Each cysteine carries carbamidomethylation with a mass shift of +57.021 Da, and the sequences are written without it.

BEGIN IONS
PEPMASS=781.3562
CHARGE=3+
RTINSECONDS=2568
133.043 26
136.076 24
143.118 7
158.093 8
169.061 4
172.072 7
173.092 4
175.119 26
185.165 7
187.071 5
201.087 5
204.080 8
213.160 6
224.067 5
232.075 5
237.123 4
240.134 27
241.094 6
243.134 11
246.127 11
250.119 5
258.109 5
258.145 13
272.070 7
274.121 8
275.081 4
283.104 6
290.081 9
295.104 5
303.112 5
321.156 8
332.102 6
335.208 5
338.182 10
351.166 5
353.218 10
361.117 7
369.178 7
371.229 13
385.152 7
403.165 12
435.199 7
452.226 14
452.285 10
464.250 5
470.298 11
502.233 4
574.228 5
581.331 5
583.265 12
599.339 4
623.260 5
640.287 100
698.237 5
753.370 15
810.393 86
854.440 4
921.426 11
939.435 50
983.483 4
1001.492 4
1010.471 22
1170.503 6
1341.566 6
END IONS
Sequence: EKLVECLEGNCAEGLGMNYR
Match probability: 0.99
PTMs: only the fixed ones; Formula: C96H156N28O34S3; Precursor mass error: -1.4 ppm; Intensity explained: 91%; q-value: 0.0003; Source protein: Prothrombin (F2, F7BFJ1); Location: 99-118; Protein's organism: Equus caballus; Order not fixed by the main ion series: E1-K2, C6-E8, G9-N10
Annotation:
m/z 640.287: y(5)
m/z 810.393: y(7)
m/z 939.435: y(8)
m/z 240.134: b(2)-H2O
m/z 175.119: y(1)
m/z 133.043: imm C(cam)
m/z 136.076: imm Y
m/z 1010.471: y(9)
m/z 753.370: y(6)
m/z 452.226: y(3)
m/z 371.229: b(3)
m/z 258.145: b(2)
m/z 583.265: y(4)
m/z 403.165: int ECL
m/z 470.298: b(4)
m/z 921.426: y(8)-H2O
m/z 246.127: int CL-CO
m/z 243.134: int LE
m/z 452.285: b(4)-H2O
m/z 353.218: b(3)-H2O
m/z 338.182: y(2)
m/z 290.081: int EC
m/z 158.093: y(1)-NH3
m/z 321.156: y(2)-NH3
m/z 274.121: int CL
m/z 204.080: int CA-CO
m/z 172.072: int GN
m/z 272.070: int EC-H2O
m/z 185.165: int LV-CO
m/z 385.152: int ECL-H2O
m/z 435.199: y(3)-NH3
m/z 361.117: int CAE
m/z 1341.566: y(12)
m/z 213.160: int LV
m/z 332.102: int GNC
m/z 1170.503: y(10)
m/z 187.071: int EG
m/z 623.260: y(5)-NH3
m/z 201.087: int AE
m/z 581.331: b(5)-H2O
m/z 232.075: int CA
m/z 303.112: int GMN
m/z 258.109: int AEG
m/z 169.061: int EG-H2O
m/z 1001.492: b(8)
m/z 173.092: int AE-CO
m/z 983.483: b(8)-H2O
m/z 502.233: int LVEC
m/z 275.081: int NC
m/z 854.440: b(7)-H2O
m/z 599.339: b(5)

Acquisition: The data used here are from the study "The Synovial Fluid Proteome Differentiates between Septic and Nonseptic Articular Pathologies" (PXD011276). Sample: Equus caballus. Synovial fluid treated with hyaluronidase, low-abundance proteins enriched with ProteoMiner beads, on-bead trypsin digestion with RapiGest; nano-LC C18 2 h gradient, Q Exactive HF positive DDA top12 HCD; Progenesis QI label-free quantification. The sample: material: synovial fluid; health: osteochondrosis; extract: ProteoMiner low-abundance protein enrichment, on-bead tryptic digest. The digestion used trypsin.